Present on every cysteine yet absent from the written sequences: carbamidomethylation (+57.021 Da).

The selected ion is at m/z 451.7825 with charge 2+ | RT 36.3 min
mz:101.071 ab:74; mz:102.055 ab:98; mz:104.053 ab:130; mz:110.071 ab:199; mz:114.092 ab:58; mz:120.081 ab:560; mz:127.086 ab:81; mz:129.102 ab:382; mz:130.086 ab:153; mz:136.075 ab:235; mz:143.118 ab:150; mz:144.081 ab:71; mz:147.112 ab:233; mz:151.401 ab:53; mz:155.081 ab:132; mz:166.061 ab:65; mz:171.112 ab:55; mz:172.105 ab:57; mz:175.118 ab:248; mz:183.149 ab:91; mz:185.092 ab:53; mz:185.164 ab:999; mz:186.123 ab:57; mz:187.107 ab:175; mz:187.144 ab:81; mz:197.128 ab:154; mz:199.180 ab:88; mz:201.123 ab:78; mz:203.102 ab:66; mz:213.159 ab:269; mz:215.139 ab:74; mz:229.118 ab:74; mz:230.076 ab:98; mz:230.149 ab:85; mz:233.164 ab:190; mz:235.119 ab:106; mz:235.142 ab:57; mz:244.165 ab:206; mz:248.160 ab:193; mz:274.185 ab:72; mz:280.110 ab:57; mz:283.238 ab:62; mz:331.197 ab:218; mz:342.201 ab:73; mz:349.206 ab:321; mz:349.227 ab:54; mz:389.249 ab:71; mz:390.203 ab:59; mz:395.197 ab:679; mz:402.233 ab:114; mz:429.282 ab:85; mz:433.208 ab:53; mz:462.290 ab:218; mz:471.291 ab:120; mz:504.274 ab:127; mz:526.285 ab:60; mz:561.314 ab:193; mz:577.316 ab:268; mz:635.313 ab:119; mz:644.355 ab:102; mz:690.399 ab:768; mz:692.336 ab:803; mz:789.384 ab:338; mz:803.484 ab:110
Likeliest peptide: VIIDITTK 0.99
Formula: C41H75N9O13 | Calculated mass: 901.5484 Da | Mass error: +2.2 ppm | Backbone bonds with an ion: 7 of 7 | Protein match: Nesprin-1-like (LOC116308019, A0A6P8J3K3) | Observed mass: 901.550 Da
Peak identities:
y_1-H2O 129.10
y_1-NH3 130.09
y_1 147.11
a_2 185.16
b_2 213.16
y_2-H2O 230.15
y_2 248.16
y_3-H2O 331.20
int(IID) 342.20
y_3 349.21
y_4 462.29
y_5 577.32
y_6 690.40
y_7 803.48
Likely interfering peptide: IPGMDLTR, charge 2, m/z 451.74; its peaks: y_1 175.12, y_3 389.25, y_4 504.27, y_5 635.31, y_6 692.34, y_7 789.38

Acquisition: This sample is of Actinia fragacea origin. The proteins had been digested by trypsin. Mass spectrometer used: Q Exactive HF.